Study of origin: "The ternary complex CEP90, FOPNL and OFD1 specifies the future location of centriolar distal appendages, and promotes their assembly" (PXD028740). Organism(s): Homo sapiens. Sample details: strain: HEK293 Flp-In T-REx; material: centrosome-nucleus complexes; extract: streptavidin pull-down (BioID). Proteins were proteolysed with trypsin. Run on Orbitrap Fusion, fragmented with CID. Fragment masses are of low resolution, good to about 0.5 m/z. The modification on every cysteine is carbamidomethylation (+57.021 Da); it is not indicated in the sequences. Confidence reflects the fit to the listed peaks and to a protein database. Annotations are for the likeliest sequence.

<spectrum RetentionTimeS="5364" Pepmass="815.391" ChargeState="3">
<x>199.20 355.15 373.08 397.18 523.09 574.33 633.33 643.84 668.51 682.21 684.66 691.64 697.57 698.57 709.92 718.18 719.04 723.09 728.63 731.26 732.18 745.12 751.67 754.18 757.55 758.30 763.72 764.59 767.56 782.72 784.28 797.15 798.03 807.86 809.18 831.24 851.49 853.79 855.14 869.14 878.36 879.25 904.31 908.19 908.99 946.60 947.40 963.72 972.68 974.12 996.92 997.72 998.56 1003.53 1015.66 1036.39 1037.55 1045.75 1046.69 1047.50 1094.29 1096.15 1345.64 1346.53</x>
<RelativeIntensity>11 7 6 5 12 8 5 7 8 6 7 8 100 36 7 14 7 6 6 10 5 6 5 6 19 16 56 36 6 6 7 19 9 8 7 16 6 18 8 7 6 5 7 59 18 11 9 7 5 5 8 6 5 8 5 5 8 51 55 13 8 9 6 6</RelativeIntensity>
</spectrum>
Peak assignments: y3 +TPR at 373.08; y11 at 1345.64; y13++ +SC at 797.15; y14++ +L at 853.79; y16++ +SV at 946.60; y17++ +T at 996.92; y18++ +P at 1045.75; y18+++ at 697.57; y19++ +T at 1096.15; y19+++ at 731.26; y20+++ +P at 763.72; y7-H2O at 851.49; b13-H2O++ at 633.33; y11 isotope at 1346.53
Best hit: GVPTPTSVLSCPSYEEVMHTPR (0.85); none of these (0.15)
Elemental formula: C105H166N28O35S2 | Monoisotopic mass: 2443.1512 Da | Explained intensity: 36% | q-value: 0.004 | Protein's organism: Homo sapiens | Neutral mass: 2443.151 Da